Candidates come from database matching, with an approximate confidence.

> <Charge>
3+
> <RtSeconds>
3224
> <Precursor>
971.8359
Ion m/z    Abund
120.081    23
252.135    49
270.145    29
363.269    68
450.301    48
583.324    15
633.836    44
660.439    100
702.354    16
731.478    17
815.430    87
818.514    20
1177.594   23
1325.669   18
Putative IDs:
1. HK[Label:13C(6)]SDVEIPATVTAFSFEDDSAPLSPLK[Label:13C(6)] (prob. 0.90)
Mods: a heavy SILAC label on K2 and a heavy SILAC label on K27 | Formula: C118[13C]12H201N31O44 | Monoisotopic mass: 2912.4846 Da | Precursor mass error: +0.4 ppm | Explained intensity: 97% | Cleavages seen: 8 of 26 | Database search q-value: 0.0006 | Organism: Mus musculus
Assignments: 120.081 is immonium F; 252.135 is internal PAT-H2O; 270.145 is internal PAT; 363.269 is y3; 450.301 is y4; 583.324 is b11-H2O^2; 633.836 is b12-H2O^2; 660.439 is y6; 702.354 is b6; 731.478 is y7; 815.430 is b7; 818.514 is y8; 1177.594 is y11

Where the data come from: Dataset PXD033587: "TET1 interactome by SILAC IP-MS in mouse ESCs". The material is from Mus musculus. The study asks whether TET1 has catalytic activity-independent functions at bivalent genes in mouse embryonic stem cells by mapping its protein interactome. FLAG-tagged TET1 immunoprecipitates were compared with empty-vector immunoprecipitates by SILAC, in two label-swapped biological replicates. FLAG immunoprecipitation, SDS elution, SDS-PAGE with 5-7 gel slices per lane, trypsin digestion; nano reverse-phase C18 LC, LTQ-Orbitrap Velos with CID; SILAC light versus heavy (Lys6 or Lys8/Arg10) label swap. The enzyme used for digestion was trypsin. Tandem mass spectra were obtained on LTQ Orbitrap Velos by means of HCD fragmentation.